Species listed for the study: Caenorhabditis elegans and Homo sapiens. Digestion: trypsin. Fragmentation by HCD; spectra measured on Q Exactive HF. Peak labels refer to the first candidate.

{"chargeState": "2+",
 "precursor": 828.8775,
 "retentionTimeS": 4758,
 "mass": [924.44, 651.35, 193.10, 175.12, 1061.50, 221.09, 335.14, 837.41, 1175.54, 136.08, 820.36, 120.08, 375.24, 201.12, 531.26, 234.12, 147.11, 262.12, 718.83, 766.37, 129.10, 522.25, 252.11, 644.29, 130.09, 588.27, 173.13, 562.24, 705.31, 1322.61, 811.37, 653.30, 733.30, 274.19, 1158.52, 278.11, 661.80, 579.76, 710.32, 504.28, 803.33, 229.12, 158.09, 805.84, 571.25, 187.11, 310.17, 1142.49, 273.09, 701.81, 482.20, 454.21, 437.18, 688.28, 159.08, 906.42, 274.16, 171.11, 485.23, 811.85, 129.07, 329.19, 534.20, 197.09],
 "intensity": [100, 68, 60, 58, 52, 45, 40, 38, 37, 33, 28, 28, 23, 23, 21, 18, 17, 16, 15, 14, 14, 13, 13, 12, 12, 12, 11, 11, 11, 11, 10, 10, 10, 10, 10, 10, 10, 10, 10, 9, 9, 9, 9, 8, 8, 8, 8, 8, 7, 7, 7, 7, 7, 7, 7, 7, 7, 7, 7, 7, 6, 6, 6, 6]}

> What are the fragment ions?
y1	175.12
y2	274.19
y3	375.24
y4	504.28
y5	651.35
y6	766.37
y7	837.41
y8	924.44
y9	1061.50
y9²⁺	531.26
y10	1175.54
y11	1322.61
y12²⁺	718.83
b2	221.09
b3	335.14
b4	482.20
b6	733.30
y1-NH3	158.09
y8-H2O	906.42
y9-H2O²⁺	522.25
y10-NH3	1158.52
y10-NH3²⁺	579.76
y11-NH3²⁺	653.30
y12-NH3²⁺	710.32
a2	193.10
a4	454.21
a6	705.31
p-NH3²⁺	820.36
internal SA	159.08
internal TV-CO	173.13
internal TV	201.12
internal NF-CO	234.12
internal NH	252.11
internal NF	262.12
internal YN	278.11
imm(F)	120.08
imm(Y)	136.08

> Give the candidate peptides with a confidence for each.
GYNFNHSADFETVR [high, 99%]

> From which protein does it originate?
Actin-related protein 2 (arx-2, P53489, Caenorhabditis elegans), residues 201 to 214.

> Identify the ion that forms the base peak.
The peak at m/z 924.44 belongs to y8, i.e. the last 8 residues (SADFETVR), charge 1+.

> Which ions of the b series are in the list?
b2, b3, b4 and b6.